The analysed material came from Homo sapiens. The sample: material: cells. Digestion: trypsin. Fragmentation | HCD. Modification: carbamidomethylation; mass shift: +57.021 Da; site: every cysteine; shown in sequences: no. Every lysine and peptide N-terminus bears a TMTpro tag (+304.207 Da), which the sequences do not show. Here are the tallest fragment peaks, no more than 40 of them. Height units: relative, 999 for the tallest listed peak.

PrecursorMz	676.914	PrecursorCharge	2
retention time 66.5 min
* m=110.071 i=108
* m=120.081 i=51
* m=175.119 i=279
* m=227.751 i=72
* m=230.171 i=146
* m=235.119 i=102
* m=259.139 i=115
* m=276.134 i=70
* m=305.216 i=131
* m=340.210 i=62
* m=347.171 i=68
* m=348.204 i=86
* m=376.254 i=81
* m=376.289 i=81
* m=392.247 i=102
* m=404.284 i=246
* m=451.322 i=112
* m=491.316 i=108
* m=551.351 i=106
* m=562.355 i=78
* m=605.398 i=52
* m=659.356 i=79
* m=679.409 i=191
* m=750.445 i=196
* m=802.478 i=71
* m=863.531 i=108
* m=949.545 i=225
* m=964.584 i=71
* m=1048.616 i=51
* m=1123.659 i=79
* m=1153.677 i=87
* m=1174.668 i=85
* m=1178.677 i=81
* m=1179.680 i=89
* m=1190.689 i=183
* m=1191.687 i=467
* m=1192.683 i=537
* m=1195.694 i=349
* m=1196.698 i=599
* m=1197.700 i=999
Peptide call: VFQAITLTR (99%)
Modifications: only the fixed ones
Calculated mass: 1351.8148 Da
Explained intensity: 29%
Bond coverage: 7 of 8
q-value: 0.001
Protein: Uroporphyrinogen decarboxylase (UROD, P06132)
Position in protein: 134-142
Precursor neutral mass: 1351.813 Da
Specificity: one end was not made by the enzyme
Residues the ladder does not order: L7-T8
Labelled peaks:
* m=110.071 i=108 none
* m=120.081 i=51 imm F
* m=175.119 i=279 y1
* m=227.751 i=72 none
* m=230.171 i=146 none
* m=235.119 i=102 none
* m=259.139 i=115 y2-17
* m=276.134 i=70 none
* m=305.216 i=131 cleaved tag
* m=340.210 i=62 none
* m=347.171 i=68 internal FQA
* m=348.204 i=86 none
* m=376.254 i=81 none
* m=376.289 i=81 a1
* m=392.247 i=102 none
* m=404.284 i=246 b1
* m=451.322 i=112 none
* m=491.316 i=108 none
* m=551.351 i=106 b2
* m=562.355 i=78 none
* m=605.398 i=52 none
* m=659.356 i=79 none
* m=679.409 i=191 b3
* m=750.445 i=196 b4
* m=802.478 i=71 y7
* m=863.531 i=108 b5
* m=949.545 i=225 y8
* m=964.584 i=71 b6
* m=1048.616 i=51 none
* m=1123.659 i=79 none
* m=1153.677 i=87 none
* m=1174.668 i=85 none
* m=1178.677 i=81 none
* m=1179.680 i=89 none
* m=1190.689 i=183 none
* m=1191.687 i=467 none
* m=1192.683 i=537 none
* m=1195.694 i=349 none
* m=1196.698 i=599 none
* m=1197.700 i=999 none